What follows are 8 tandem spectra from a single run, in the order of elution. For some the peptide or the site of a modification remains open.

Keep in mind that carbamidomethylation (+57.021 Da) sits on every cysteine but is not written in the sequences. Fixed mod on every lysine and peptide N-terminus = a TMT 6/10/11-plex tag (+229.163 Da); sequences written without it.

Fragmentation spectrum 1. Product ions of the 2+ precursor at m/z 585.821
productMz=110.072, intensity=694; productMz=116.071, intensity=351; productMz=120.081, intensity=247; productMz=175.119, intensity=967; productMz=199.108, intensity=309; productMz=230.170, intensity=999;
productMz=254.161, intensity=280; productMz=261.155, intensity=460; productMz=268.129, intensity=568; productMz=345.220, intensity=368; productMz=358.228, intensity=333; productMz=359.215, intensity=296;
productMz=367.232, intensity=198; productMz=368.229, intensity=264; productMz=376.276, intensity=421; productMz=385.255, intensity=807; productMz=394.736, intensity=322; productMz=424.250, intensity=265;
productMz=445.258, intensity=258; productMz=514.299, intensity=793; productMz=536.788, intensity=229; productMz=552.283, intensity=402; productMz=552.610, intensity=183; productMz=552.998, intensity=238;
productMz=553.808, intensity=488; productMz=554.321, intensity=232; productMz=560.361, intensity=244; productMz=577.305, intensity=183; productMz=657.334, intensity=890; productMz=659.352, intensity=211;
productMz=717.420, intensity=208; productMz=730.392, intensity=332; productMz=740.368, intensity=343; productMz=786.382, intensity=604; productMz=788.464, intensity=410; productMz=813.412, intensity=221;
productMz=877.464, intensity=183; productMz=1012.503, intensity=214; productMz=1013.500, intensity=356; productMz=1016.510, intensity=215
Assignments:
y1	175.12
intact tag	230.17
b1	358.23
y3-NH3	368.23
y3	385.26
b2	445.26
y4	514.30
precursor-NH3 2+	577.31
b4	657.33
b5	786.38
y7	813.41
Suggested sequence: QSPDEPLR
Certainty: moderate, 75%

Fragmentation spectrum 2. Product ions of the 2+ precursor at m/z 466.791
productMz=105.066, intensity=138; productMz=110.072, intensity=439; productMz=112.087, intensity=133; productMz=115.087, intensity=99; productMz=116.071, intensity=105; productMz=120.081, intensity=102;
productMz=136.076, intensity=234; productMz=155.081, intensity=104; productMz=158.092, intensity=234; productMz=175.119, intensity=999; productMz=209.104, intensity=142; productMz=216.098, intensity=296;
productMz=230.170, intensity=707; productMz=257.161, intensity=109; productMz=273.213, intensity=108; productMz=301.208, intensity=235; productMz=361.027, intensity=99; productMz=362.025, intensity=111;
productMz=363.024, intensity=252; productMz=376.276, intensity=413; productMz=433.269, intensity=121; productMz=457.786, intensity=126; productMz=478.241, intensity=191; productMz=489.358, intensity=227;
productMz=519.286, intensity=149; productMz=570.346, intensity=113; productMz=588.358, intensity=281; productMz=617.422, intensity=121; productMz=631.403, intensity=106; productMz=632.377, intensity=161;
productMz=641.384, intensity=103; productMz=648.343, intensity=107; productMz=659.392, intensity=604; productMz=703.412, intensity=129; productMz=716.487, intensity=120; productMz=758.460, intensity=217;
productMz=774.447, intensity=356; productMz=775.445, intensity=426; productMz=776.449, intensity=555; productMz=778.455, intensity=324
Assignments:
immonium R-NH3	112.09
y1-NH3	158.09
y1	175.12
intact tag	230.17
y2-NH3	257.16
a1	273.21
b1	301.21
precursor-H2O 2+	457.79
y5	519.29
b4-H2O	570.35
b4	588.36
y6	632.38
b5-H2O	641.38
b5	659.39
b6	758.46
Suggested sequence: AISSAVR
Certainty: moderate, 80%

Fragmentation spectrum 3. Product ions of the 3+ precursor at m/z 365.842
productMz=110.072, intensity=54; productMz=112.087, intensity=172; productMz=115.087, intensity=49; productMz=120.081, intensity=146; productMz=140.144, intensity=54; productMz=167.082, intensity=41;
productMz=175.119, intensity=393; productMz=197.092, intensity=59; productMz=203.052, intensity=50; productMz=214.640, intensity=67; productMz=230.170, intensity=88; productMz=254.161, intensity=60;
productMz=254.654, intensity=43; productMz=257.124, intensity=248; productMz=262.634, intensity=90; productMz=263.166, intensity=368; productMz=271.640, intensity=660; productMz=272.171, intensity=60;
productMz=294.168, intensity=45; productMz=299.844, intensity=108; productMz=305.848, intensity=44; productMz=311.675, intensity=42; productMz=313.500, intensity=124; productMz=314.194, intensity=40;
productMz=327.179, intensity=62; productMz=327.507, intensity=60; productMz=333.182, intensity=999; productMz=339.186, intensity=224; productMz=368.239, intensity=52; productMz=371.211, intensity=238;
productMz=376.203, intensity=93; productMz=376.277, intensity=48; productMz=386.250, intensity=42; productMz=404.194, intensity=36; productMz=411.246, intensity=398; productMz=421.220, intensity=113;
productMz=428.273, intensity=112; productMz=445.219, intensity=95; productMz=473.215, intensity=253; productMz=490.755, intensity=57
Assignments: none made
Suggested sequence: not identified

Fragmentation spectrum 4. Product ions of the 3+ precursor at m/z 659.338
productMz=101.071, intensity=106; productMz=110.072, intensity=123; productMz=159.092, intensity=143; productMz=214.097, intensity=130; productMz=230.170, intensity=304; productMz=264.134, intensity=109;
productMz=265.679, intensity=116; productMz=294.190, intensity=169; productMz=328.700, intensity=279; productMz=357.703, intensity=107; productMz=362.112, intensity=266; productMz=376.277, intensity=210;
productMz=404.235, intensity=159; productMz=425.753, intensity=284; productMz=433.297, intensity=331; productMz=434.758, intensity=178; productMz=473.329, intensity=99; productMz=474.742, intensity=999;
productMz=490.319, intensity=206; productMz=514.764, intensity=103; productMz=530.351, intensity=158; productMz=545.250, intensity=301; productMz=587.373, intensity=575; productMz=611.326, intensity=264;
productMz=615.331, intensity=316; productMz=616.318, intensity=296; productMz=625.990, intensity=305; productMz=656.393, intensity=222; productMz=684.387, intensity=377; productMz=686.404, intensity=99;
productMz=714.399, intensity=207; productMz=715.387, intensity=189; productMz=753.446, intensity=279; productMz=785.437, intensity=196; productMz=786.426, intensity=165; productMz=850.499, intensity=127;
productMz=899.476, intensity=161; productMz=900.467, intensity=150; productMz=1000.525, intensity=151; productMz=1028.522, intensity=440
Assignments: none made
Suggested sequence: not identified

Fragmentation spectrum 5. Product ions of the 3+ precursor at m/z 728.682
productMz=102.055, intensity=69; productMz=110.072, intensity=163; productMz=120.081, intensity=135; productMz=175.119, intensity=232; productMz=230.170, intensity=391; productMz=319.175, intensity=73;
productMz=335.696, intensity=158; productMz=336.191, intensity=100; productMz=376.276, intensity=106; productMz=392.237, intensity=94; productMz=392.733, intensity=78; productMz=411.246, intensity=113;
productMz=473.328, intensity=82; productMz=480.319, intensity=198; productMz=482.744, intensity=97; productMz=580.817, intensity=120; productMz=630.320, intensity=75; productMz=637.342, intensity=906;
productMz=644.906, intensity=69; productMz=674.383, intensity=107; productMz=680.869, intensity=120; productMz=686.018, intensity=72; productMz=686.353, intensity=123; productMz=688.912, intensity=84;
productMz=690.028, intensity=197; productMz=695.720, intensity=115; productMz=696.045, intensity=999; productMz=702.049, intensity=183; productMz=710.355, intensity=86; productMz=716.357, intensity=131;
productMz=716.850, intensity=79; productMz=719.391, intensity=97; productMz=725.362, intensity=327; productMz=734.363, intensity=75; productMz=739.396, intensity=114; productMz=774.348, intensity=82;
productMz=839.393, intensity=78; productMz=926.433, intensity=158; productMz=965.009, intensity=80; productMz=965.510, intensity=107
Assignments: none made
Suggested sequence: unassigned

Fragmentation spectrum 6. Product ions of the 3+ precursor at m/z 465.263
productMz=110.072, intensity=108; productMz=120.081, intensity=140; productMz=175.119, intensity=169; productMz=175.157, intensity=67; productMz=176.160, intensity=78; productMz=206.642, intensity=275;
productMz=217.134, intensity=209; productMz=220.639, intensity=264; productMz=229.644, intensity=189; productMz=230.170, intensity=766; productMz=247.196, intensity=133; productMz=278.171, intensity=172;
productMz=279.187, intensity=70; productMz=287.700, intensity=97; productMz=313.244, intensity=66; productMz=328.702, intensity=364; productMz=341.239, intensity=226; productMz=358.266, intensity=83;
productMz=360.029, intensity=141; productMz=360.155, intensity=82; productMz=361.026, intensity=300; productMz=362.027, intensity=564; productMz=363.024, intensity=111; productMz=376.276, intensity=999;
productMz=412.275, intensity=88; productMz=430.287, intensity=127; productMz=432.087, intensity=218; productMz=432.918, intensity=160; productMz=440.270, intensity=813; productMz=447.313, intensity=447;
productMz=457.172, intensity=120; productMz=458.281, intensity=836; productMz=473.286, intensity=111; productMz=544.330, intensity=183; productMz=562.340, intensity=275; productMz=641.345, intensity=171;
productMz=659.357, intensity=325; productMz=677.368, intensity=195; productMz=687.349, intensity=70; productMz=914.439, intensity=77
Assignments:
intact tag	230.17
y1-H2O	358.27
y1	376.28
b2-H2O	412.28
b2	430.29
b3	544.33
b4-H2O	641.35
b4	659.36
Suggested sequence: LSNDDMLK
Certainty: moderate, 65%

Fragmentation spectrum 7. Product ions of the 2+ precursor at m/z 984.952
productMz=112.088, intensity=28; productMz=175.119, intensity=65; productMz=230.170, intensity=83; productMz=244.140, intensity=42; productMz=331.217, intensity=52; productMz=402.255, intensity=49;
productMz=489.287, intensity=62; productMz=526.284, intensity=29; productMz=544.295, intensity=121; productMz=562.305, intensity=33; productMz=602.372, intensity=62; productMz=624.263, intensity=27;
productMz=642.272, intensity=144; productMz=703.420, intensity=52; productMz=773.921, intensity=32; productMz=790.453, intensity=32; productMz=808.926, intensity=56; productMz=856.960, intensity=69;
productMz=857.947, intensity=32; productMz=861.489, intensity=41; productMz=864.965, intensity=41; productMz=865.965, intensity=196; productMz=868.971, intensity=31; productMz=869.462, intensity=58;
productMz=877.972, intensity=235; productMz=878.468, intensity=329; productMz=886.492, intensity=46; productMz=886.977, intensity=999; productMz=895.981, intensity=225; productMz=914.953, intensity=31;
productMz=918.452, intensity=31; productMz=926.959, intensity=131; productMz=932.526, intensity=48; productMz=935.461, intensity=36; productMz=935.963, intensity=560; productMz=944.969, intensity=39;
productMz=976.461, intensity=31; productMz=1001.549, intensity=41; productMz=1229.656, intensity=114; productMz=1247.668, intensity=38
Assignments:
immonium R-NH3	112.09
y1	175.12
intact tag	230.17
y2-H3PO4	244.14
b1	331.22
b2	402.26
b3	489.29
y5-H3PO4	544.30
b4	602.37
y5-H2O	624.26
y5	642.27
b5	703.42
b6	790.45
b7	861.49
b8	932.53
precursor-H3PO4 2+	935.96
b9-H3PO4	1001.55
b11-H3PO4	1229.66
Suggested sequence: TASLTSAAS[Phospho]IDGSRS[Phospho]R
Certainty: strong, 90%
Close rivals: TASLTSAAS[Phospho]IDGS[Phospho]RSR (very weak, 5%)
Positional isomers that this scan does not fully resolve.
Formula: C70[13C]4H132N23[15N]O34P2; Organism: Mus musculus; Residues the ladder does not order: S9-D11, G12-S15

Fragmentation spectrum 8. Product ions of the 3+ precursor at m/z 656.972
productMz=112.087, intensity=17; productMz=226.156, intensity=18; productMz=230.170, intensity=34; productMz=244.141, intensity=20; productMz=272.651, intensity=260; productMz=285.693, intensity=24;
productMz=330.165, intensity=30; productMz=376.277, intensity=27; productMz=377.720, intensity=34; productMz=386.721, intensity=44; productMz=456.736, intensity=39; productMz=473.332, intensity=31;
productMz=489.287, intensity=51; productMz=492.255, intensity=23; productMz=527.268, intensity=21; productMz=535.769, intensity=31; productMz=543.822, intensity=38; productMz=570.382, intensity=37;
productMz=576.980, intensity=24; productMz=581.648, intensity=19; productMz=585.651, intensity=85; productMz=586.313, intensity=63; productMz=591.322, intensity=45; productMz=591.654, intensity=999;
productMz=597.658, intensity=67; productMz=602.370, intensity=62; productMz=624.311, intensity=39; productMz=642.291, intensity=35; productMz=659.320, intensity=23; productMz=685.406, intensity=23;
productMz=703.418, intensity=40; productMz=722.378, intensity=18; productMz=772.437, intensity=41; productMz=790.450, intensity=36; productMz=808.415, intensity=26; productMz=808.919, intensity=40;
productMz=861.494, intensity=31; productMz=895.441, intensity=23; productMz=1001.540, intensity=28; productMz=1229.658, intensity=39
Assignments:
immonium R-NH3	112.09
intact tag	230.17
y2-H3PO4	244.14
y5-H3PO4 2+	272.65
y6-H3PO4 2+	330.17
b3	489.29
b4	602.37
precursor-H3PO4 3+	624.31
y6-H3PO4	659.32
b5-H2O	685.41
b5	703.42
b6-H2O	772.44
b6	790.45
b7	861.49
b9-H3PO4	1001.54
b11-H3PO4	1229.66
Suggested sequence: TASLTSAAS[Phospho]IDGSRS[Phospho]R
Certainty: moderate, 65%
Close rivals: TASLTSAAS[Phospho]IDGS[Phospho]RSR (very weak, 25%)
Positional isomers that this scan does not fully resolve.
Organism: Mus musculus

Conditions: Taxonomy: Mus musculus. Sample conditions: material: liver; extract: phosphopeptides (IMAC enrichment). Protease: trypsin. The spectra come from Q Exactive Plus, and fragmentation was by HCD.